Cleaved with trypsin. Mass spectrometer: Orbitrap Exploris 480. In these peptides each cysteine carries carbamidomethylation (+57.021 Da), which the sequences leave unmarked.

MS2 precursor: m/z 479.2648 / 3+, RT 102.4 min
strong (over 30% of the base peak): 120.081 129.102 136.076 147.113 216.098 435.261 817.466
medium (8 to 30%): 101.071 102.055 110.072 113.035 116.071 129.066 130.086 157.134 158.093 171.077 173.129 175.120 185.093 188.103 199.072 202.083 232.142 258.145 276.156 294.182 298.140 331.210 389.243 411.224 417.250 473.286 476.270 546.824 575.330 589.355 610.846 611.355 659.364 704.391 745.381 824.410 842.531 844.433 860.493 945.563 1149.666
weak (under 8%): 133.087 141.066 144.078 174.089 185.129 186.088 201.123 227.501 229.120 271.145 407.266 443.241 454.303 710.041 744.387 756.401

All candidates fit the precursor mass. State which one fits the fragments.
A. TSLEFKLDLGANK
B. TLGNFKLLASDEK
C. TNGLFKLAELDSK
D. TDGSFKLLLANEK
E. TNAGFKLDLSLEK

TNAGFKLDLSLEK, choice E. b and y ion matches: 1 for A, 2 for B, 3 for C, 2 for D and 14 for E.

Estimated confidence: secure, 99%
What each peak is: 147.113 (y1), 276.156 (y2), 389.243 (y3), 476.270 (y4), 589.355 (y5), 704.391 (y6), 817.466 (y7), 945.563 (y8), 473.286 (y8++), 546.824 (y9++), 1149.666 (y10), 575.330 (y10++), 610.846 (y11++), 216.098 (b2), 129.102 (y1-H2O), 130.086 (y1-NH3), 258.145 (y2-H2O), 659.364 (y12-NH3++), 199.072 (b2-NH3), 188.103 (a2), 101.071 (int(AG-CO)), 129.066 (int(AG)), 158.093 (int(NA-CO)), 173.129 (int(LS-CO)), 186.088 (int(NA)), 201.123 (int(LS)), 229.120 (int(LD)), 102.055 (imm(E)), 120.081 (imm(F))